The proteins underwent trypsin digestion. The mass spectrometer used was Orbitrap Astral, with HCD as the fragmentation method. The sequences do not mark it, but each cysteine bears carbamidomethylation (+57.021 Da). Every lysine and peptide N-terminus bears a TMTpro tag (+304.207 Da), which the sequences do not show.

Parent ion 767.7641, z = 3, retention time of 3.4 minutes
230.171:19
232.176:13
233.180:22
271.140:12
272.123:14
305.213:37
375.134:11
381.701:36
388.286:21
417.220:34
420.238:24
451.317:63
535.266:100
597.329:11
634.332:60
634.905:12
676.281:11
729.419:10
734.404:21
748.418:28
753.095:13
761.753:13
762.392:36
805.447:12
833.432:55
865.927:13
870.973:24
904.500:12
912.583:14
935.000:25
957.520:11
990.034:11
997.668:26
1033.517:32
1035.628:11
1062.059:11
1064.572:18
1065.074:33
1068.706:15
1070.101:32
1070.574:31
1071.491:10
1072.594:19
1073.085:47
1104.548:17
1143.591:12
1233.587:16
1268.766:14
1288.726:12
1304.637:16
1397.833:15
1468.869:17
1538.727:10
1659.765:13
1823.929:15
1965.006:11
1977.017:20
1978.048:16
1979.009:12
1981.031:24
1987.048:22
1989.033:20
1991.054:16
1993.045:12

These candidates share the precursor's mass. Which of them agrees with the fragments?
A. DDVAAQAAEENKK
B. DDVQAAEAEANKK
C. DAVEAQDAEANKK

B, i.e. DDVQAAEAEANKK.

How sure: very strong
Ion assignments:
y1	451.317
y3	997.668
y4	1068.706
y6	1268.766
y6++	634.905
y7	1397.833
y8	1468.869
b1	420.238
b2	535.266
b3	634.332
b4	762.392
b5	833.432
b7	1033.517
b8	1104.548
b9	1233.587
b10	1304.637
a4	734.404
precursor-H2O+++	761.753
internal QAA	271.140
internal AAE	272.123
whole tag	305.213